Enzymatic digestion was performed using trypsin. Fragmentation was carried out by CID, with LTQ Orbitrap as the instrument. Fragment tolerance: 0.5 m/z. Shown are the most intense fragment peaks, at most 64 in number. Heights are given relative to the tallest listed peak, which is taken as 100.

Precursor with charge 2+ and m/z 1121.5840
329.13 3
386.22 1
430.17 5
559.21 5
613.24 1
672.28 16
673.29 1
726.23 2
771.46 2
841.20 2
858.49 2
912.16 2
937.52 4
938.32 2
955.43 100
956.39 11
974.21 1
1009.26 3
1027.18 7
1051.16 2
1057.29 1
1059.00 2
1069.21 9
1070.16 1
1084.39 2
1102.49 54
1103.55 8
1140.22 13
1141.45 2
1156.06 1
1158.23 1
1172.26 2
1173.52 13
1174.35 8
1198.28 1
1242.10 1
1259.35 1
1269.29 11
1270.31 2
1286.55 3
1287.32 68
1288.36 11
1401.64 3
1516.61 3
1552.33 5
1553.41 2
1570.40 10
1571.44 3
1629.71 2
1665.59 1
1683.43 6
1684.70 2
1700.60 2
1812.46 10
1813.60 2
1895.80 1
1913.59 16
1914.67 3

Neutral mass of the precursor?
2241.153 Da. Working: subtract the proton mass 1.00728 from the m/z, then multiply by 2.

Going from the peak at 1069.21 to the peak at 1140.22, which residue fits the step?
Observed 71.01, residue mass 71.04, matched to alanine (A).

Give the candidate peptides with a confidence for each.
- LDALEALDDLAFPSVIETPGR, 99%

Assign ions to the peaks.
329.13 -> y3, 430.17 -> y4, 559.21 -> y5, 672.28 -> y6, 673.29 -> y6 iso1, 937.52 -> y9-18, 955.43 -> y9, 1051.16 -> b10-18, 1069.21 -> b10, 1070.16 -> b10 iso1, 1102.49 -> y10, 1103.55 -> y10 iso1, 1140.22 -> b11, 1173.52 -> y11, 1174.35 -> y11 iso1, 1269.29 -> b12-18 or y12-17, 1286.55 -> y12, 1287.32 -> b12, 1288.36 -> b12 iso1, 1401.64 -> y13, 1516.61 -> y14, 1570.40 -> b15, 1571.44 -> b15 iso1, 1913.59 -> b18, 1914.67 -> b18 iso1

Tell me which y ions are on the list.
y3, y4, y5, y6, y9, y10, y11, y12, y13 and y14.

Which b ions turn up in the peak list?
b10, b11, b12, b15 and b18.

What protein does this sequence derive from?
SufB domain protein (sufB2, Q9HRV5, Halobacterium salinarum), residues 32 to 52.

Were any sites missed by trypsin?
None.